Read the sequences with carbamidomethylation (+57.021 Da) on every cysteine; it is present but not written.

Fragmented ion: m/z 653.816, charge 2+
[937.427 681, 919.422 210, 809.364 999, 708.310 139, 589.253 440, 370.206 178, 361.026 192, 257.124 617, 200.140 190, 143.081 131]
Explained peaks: 143.08 b2; 257.12 b3; 370.21 b4; 708.31 y6; 809.36 y7; 919.42 y8-H2O; 937.43 y8
Top candidate: AANIQTSESETR
Confidence: 0.90
Mods: none; Chemical formula: C51H87N17O23; Bonds covered: 5 of 11; Source protein: Pleckstrin homology domain-containing family H member 2 (PLEKHH2, A0A8C0TBD8); Protein's organism: Canis lupus

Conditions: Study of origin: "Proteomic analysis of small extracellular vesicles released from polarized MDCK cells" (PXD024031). organism=Canis lupus familiaris. Sample conditions: strain: MDCK; material: small extracellular vesicles (100,000 g pellet) from conditioned medium; medium: culture medium without fetal bovine serum. Enzymatic digestion was performed using trypsin. Instrument used: Q Exactive.